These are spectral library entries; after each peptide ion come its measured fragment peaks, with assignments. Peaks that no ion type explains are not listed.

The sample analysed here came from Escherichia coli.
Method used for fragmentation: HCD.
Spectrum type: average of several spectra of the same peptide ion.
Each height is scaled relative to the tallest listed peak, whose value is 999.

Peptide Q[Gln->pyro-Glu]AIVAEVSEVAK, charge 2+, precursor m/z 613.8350
102.055 41 imm. E
129.102 125 y1-H2O
130.086 71 y1-NH3
143.118 130 int VA-CO
147.113 157 y1
155.081 32 a2
169.097 31 int VS-H2O
171.113 181 int VA
173.092 36 int AE-CO
183.076 47 b2
185.165 175 int IV-CO
187.108 27 int VS
199.071 32 int SE-H2O
200.139 45 y2-H2O
201.087 138 int AE
201.123 44 y2-NH3
213.160 59 int IV
217.082 102 int SE
218.150 248 y2
229.118 40 int EV
268.165 334 a3
296.160 494 b3
317.218 210 y3
367.234 418 a4
395.228 562 b4
415.219 41 int VSEV
428.250 27 y4-H2O
445.193 76 int EVSE
446.260 96 y4
466.266 199 b5
533.293 370 y5
595.308 56 b6
632.361 435 y6
743.393 74 y7-H2O
761.403 541 y7
814.429 32 y8-H2O
832.440 999 y8
931.509 171 y9
Match confidence: 0.99

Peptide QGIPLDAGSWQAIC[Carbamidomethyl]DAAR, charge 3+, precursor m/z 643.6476
133.043 36 imm. C(cam)
157.134 87 int AI-CO
158.093 85 a2
159.092 999 imm. W
168.077 104 b2-H2O
169.061 46 b2-NH3
175.119 240 y1
185.129 52 int AI
186.088 231 b2
200.103 34 int QA
246.156 85 y2
271.177 42 a3
276.065 45 int C[Carbamidomethyl]D
281.161 71 b3-H2O
282.145 162 b3-NH3
299.172 421 b3
315.145 107 int WQ
317.194 346 y3
326.171 310 int PLD
347.102 61 int C[Carbamidomethyl]DA
379.197 31 b4-NH3
397.208 98 int PLDA
432.221 222 y4
454.230 67 int PLDAG
541.262 73 int PLDAGS
592.251 690 y5
606.325 68 b6-H2O
624.335 65 b6
705.335 521 y6
776.372 854 y7
821.414 136 b9-H2O
839.425 98 b9
887.404 177 y8-NH3
904.431 299 y8
1090.508 75 y9
Match confidence: 0.99

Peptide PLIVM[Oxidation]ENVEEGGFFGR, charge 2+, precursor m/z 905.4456
102.055 54 imm. E
112.087 40 imm. R-NH3
120.081 248 imm. F
158.092 57 y1-NH3
159.077 39 int EG-CO
175.119 250 y1
183.149 687 a2
185.165 109 int IV-CO
186.124 47 int NV-CO
187.072 45 int EG
199.181 67 int LI-CO
211.144 999 b2
213.160 72 int IV
214.119 51 int NV
227.176 57 int LI
232.141 54 y2
247.111 53 int VM[Oxidation]
262.119 66 int GGF
324.228 272 b3
362.183 46 y3-NH3
379.208 40 y3
423.298 52 b4
640.321 177 y6
769.363 125 y7
898.406 167 y8
997.475 97 y9
1094.499 46 y10-NH3
1111.516 149 y10
1222.558 53 y11-H2O
1240.560 174 y11
1323.598 278 y12-CH4SO
1422.666 264 y13-CH4SO
1486.678 36 y13
1535.748 101 y14-CH4SO
Match confidence: 0.99

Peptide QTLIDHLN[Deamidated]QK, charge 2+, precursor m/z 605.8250
101.071 305 a1
110.072 882 imm. H
129.102 999 y1-H2O
130.087 527 y1-NH3
147.113 924 y1
202.119 181 a2
212.103 425 b2-H2O
213.087 297 b2-NH3
230.114 330 b2
257.161 415 y2-H2O
258.145 682 y2-NH3
275.172 298 y2
325.188 237 b3-H2O
390.198 378 y3
481.205 288 int DHLN[Deamidated]
503.285 200 y4
640.343 200 y5
690.356 150 b6-H2O
755.367 199 y6
868.456 152 y7
Match confidence: 0.99